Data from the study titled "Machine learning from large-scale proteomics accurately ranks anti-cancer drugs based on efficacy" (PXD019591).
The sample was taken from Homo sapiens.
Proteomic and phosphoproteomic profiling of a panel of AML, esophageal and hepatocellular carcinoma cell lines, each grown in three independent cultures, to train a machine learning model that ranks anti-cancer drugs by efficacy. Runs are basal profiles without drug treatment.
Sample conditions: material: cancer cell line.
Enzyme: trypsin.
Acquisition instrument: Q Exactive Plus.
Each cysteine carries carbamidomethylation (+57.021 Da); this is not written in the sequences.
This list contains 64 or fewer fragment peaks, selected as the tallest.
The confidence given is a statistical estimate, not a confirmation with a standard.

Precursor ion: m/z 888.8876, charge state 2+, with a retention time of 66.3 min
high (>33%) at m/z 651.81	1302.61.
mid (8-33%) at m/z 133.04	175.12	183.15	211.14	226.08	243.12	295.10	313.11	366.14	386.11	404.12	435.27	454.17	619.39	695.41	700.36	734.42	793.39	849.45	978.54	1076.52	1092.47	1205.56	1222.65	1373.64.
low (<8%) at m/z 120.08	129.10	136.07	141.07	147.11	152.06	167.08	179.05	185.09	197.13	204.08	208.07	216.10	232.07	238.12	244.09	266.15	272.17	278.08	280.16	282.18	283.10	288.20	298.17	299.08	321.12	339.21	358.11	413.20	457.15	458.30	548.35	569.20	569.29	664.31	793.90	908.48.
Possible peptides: {"ENCAPLY(ph)DDALFLR": 0.99}
Theoretical neutral mass: 1775.7590 Da
Explained intensity: 65%
Bond coverage: 12 of 13
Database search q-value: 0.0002
Protein: Tyrosine-protein phosphatase non-receptor type 18 (PTPN18, Q99952)
Measured neutral mass: 1775.761 Da
Fragment annotation: 120.08: immonium F | 133.04: immonium C(cam) | 175.12: y1 | 183.15: internal PL-CO | 204.08: internal CA-CO | 211.14: internal PL | 216.10: a2 | 226.08: b2-H2O | 232.07: internal CA | 244.09: b2 | 288.20: y2 | 386.11: b3-H2O | 404.12: b3 | 435.27: y3 | 454.17: internal PLY(ph) | 457.15: b4-H2O | 548.35: y4 | 569.20: internal PLY(ph)D | 619.39: y5 | 651.81: y10²⁺ | 734.42: y6 | 849.45: y7 | 1092.47: y8 | 1205.56: y9 | 1302.61: y10 | 1373.64: y11